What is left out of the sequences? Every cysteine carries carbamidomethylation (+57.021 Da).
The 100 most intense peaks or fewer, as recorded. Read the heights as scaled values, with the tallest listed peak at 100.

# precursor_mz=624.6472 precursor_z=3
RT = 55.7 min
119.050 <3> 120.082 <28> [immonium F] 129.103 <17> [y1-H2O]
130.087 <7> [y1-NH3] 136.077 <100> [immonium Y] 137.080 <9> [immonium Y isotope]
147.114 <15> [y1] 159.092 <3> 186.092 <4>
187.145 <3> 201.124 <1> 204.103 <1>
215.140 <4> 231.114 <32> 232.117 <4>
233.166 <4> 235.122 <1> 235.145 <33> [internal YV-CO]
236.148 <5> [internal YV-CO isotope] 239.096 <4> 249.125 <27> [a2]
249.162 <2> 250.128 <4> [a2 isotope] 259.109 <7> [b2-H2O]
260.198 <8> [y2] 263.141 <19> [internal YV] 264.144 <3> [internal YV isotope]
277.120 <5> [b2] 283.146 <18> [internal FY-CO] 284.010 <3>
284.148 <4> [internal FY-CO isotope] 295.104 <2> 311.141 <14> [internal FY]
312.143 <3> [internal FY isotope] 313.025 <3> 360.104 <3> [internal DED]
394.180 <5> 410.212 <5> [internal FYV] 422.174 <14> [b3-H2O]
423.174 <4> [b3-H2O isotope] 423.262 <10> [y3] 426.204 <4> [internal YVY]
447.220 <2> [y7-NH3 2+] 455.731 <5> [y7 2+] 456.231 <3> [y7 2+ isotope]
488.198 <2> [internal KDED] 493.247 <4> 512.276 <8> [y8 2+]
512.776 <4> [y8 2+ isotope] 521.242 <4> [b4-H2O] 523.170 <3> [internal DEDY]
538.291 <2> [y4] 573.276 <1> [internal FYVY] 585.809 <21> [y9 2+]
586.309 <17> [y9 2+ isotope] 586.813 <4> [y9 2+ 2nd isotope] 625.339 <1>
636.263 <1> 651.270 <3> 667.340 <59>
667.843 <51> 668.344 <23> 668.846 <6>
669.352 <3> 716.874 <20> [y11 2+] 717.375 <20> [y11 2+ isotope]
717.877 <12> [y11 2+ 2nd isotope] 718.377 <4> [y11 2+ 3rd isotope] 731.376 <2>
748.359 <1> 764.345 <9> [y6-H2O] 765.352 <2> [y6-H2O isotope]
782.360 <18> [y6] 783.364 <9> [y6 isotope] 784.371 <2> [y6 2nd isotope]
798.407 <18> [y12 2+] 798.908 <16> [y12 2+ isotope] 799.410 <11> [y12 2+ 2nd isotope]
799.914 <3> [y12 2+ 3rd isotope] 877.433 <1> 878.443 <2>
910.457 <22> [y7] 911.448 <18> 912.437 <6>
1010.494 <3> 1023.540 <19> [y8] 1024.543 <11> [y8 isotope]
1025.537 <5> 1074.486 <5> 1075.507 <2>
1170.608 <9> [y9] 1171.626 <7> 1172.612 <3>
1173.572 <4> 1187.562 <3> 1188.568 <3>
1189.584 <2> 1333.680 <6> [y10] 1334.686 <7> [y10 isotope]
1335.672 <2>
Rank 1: EFYVYFLKDEDYLK
Match confidence: high
Explained intensity: 69%; Protein match: HAUS augmin-like complex subunit 3 (HAUS3, Q68CZ6); Location: 571-584; Precursor neutral mass: 1870.920 Da; Residues the ladder does not order: E1-F2, D9-E10

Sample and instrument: Organism: Homo sapiens. Proteins were subjected to digestion with trypsin. MS2 fragmentation method: HCD.